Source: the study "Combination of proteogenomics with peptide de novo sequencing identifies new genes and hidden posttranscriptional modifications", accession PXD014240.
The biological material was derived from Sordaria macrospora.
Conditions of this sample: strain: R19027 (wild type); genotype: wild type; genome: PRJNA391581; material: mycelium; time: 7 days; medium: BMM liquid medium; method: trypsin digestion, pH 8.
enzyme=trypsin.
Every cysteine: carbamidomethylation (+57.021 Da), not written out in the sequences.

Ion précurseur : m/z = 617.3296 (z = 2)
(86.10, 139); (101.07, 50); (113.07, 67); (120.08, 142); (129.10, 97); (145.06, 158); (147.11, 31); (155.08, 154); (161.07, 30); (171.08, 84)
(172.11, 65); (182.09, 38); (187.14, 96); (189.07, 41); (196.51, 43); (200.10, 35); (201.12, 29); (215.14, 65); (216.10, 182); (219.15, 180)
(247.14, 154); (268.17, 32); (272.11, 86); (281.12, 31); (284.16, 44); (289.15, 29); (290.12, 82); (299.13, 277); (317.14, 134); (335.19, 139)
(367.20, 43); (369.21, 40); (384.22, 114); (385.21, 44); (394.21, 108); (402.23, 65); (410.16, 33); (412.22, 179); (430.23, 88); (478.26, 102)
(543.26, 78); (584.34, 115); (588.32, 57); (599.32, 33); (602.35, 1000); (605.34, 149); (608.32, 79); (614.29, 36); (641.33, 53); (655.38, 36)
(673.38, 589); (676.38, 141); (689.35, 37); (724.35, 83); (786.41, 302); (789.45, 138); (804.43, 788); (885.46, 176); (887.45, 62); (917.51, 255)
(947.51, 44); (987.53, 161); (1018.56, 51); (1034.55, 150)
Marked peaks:
- 602.35: y6
- 804.43: y8
- 673.38: y7
- 786.41: y8-H2O
- 299.13: b4-H2O
- 917.51: y9
- 216.10: b3
- 412.22: b5-H2O
- 145.06: b2
- 155.08: int PG
- 335.19: y3
- 86.10: Imm-L/I
- 317.14: b4
- 584.34: y6-H2O
- 129.10: y1-H2O
- 187.14: int TL-CO
- 430.23: b5
- 608.32: precursor-H2O++
- 543.26: b6-H2O
- 402.23: a5
- 215.14: int TL
- 1018.56: y10
- 369.21: int PGLT
- 655.38: y7-H2O
- 614.29: b7-H2O
- 268.17: int PGL
- 147.11: y1
- 289.15: a4
What it could be:
1) SGATLMAPGLTSK, confident, 99%
Mods: none
Monoisotopic mass: 1232.6435 Da
Precursor mass error: +1.0 ppm
Explained intensity: 64%
Cleavages seen: 8 of 12
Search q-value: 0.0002
Neutral mass: 1232.645 Da
Cleavage: one end was not made by the enzyme